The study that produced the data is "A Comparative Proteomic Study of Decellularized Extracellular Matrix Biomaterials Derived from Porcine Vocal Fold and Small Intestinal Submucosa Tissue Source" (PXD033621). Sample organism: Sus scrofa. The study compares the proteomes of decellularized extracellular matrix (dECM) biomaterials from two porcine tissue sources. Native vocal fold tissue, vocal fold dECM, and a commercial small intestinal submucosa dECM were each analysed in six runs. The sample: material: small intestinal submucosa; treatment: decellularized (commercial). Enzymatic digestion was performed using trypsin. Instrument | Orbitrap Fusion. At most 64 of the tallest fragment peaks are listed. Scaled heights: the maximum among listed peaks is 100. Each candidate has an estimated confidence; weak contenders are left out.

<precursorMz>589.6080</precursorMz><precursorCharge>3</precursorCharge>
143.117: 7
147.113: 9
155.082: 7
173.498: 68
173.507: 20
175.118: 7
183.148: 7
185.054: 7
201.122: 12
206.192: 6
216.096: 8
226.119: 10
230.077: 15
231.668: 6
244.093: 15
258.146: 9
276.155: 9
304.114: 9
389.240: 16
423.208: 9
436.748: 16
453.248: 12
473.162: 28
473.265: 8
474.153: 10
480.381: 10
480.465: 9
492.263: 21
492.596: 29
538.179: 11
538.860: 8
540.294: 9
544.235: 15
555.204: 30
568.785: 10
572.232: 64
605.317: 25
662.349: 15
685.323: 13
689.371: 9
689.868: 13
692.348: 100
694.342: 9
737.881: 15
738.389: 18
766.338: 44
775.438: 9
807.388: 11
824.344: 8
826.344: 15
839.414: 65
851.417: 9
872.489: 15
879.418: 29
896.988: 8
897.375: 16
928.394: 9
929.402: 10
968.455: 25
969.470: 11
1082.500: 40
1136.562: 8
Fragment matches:
147.113  y1+
216.096  NE-CO internal
230.077  b2+
244.093  NE internal
258.146  y2-H2O+
276.155  y2+
304.114  SSE internal
389.240  y3+
473.162  b4+
544.235  a5+
555.204  b5-NH3+
572.232  b5+
605.317  y5+
685.323  b6+
692.348  y6+
839.414  y7+
928.394  b8+
929.402  b8+ iso1
968.455  y8+
1082.500  y9+
Call: DNENVINEFSSELEK (confidence 99%)
Modifications: none; Chemical formula: C74H115N19O31; Calculated monoisotopic mass: 1765.8006 Da; Backbone bonds with an ion: 11 of 14; Neutral mass: 1765.802 Da; Order not shown by the fragments: D1-N2, E3-N4, S11-E12